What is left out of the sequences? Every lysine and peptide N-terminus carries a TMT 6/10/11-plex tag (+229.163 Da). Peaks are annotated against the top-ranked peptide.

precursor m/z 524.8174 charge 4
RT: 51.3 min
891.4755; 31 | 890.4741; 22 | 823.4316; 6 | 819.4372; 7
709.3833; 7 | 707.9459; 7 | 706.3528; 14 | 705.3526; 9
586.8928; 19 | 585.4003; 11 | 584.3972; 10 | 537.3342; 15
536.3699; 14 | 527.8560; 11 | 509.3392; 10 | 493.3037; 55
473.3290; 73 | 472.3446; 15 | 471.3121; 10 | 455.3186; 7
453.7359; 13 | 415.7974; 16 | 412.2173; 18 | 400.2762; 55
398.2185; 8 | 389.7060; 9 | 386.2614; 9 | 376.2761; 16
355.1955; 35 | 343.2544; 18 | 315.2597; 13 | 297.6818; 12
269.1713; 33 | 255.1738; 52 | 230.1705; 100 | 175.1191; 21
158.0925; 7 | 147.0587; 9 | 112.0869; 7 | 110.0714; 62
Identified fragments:
376.28  y1
473.33  y2
415.80  y3(2+)
472.34  y4(2+)
536.37  y5(2+)
586.89  y6(2+)
343.25  b1
400.28  b2
537.33  b3
269.17  b3(2+)
297.68  b4(2+)
709.38  b5
355.20  b5(2+)
823.43  b6
412.22  b6(2+)
455.32  y2-18
527.86  y5-17(2+)
453.74  b7-18(2+)
315.26  a1
509.34  a3
110.07  imm(H)
230.17  cleaved tag
What it could be:
- LGHGDNTTQLKPK - 99%
Theoretical neutral mass: 2095.2358 Da; Matched intensity: 66%; Cleavages seen: 12 of 12; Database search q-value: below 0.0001; Source protein: E3 ubiquitin-protein ligase HERC2 (HERC2, O95714); Observed mass: 2095.240 Da; Residues the ladder does not order: none

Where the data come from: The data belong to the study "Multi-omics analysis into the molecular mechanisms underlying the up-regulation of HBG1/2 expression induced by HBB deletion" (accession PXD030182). The biological source of the sample is Homo sapiens. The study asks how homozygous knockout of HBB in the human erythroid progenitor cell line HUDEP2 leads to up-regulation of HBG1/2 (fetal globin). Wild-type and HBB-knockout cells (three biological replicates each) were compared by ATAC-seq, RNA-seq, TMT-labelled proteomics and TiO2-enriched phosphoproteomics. The sample: strain: HUDEP2; material: cells; mixed conditions: wild type and HBB knockout. Proteins were digested with trypsin. Instrument used: LTQ Orbitrap. Fragmentation used: HCD.